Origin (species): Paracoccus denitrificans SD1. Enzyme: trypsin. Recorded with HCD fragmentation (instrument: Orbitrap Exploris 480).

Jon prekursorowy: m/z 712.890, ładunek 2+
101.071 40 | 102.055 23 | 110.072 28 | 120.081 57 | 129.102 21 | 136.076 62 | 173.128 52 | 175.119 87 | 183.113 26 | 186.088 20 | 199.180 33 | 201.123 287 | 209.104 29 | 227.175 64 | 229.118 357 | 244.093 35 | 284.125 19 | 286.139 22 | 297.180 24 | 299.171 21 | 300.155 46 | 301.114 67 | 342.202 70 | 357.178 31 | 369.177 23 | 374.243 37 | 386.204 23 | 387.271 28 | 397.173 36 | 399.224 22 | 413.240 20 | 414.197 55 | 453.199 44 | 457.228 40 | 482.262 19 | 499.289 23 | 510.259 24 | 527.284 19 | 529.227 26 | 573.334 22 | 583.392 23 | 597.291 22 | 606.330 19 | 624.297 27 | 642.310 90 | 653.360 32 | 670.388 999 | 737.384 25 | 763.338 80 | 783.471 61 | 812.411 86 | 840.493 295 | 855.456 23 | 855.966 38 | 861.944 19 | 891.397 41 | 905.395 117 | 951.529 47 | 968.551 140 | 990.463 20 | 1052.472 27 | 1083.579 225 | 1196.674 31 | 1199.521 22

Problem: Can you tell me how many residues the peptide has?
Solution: 13 residues in total.

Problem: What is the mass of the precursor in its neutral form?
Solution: 1423.765 Da = 2 × (m/z − 1.00728).

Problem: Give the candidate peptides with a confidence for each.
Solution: DLLDQGIPGEVIR, very strong, 99%

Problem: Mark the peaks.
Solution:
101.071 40 [Imm-Q] | 102.055 23 [Imm-E] | 110.072 28 [?] | 120.081 57 [?] | 129.102 21 [?] | 136.076 62 [?] | 173.128 52 [?] | 175.119 87 [y1] | 183.113 26 [?] | 186.088 20 [internal QG] | 199.180 33 [internal LL-CO] | 201.123 287 [a2] | 209.104 29 [?] | 227.175 64 [internal LL] | 229.118 357 [b2] | 244.093 35 [internal DQ] | 284.125 19 [internal PGE] | 286.139 22 [internal GEV] | 297.180 24 [?] | 299.171 21 [internal QGI] | 300.155 46 [?] | 301.114 67 [internal DQG] | 342.202 70 [b3] | 357.178 31 [internal LDQ] | 369.177 23 [?] | 374.243 37 [?] | 386.204 23 [?] | 387.271 28 [y3] | 397.173 36 [?] | 399.224 22 [internal GEVI] | 413.240 20 [?] | 414.197 55 [internal LDQG] | 453.199 44 [?] | 457.228 40 [b4] | 482.262 19 [?] | 499.289 23 [y4-NH3] | 510.259 24 [?] | 527.284 19 [?] | 529.227 26 [?] | 573.334 22 [y5] | 583.392 23 [?] | 597.291 22 [?] | 606.330 19 [?] | 624.297 27 [b6-H2O] | 642.310 90 [b6] | 653.360 32 [y6-NH3] | 670.388 999 [y6] | 737.384 25 [b7-H2O] | 763.338 80 [?] | 783.471 61 [y7] | 812.411 86 [?] | 840.493 295 [y8] | 855.456 23 [?] | 855.966 38 [?] | 861.944 19 [?] | 891.397 41 [?] | 905.395 117 [?] | 951.529 47 [y9-NH3] | 968.551 140 [y9] | 990.463 20 [?] | 1052.472 27 [?] | 1083.579 225 [y10] | 1196.674 31 [y11] | 1199.521 22 [?]

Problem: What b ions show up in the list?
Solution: b2, b3, b4 and b6.